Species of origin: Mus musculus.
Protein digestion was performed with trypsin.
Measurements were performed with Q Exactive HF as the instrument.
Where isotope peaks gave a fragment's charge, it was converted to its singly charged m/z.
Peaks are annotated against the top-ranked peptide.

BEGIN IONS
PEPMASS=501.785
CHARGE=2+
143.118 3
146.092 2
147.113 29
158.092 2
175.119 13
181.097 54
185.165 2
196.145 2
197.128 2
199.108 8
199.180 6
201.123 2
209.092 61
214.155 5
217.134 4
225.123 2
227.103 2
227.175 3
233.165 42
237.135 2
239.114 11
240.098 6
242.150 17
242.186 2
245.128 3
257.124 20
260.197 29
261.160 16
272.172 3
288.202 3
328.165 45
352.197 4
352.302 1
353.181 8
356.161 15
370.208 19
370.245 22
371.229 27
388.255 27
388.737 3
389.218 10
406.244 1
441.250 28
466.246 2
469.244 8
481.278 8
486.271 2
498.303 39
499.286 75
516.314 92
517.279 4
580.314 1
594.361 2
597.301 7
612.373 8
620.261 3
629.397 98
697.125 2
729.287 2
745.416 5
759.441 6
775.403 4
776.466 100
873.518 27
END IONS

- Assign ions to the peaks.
  147.113 (y1); 260.197 (y2); 388.255 (y3); 516.314 (y4); 629.397 (y5); 776.466 (y6); 388.737 (y6 2+); 873.518 (y7); 227.103 (b2); 242.186 (y2-H2O); 370.245 (y3-H2O); 371.229 (y3-NH3); 498.303 (y4-H2O); 499.286 (y4-NH3); 612.373 (y5-NH3); 759.441 (y6-NH3); 209.092 (b2-H2O); 356.161 (b3-H2O); 469.244 (b4-H2O); 597.301 (b5-H2O); 199.108 (a2); 214.155 (internal LQ-CO); 217.134 (internal PF-CO); 233.165 (internal FL-CO); 242.150 (internal LQ); 245.128 (internal PF); 257.124 (internal QQ); 261.160 (internal FL); 370.208 (internal LQQ); 389.218 (internal FLQ); 486.271 (internal PFLQ); 517.279 (internal FLQQ)

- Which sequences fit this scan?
  EPFLQQLK
Confidence: 99%
Runners-up: none

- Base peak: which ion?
  m/z 776.466 is y6: the last 6 residues (FLQQLK), charge 1+.

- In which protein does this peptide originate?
  Eukaryotic translation initiation factor 3 subunit L (Eif3l, Q8QZY1), residues 438 to 445.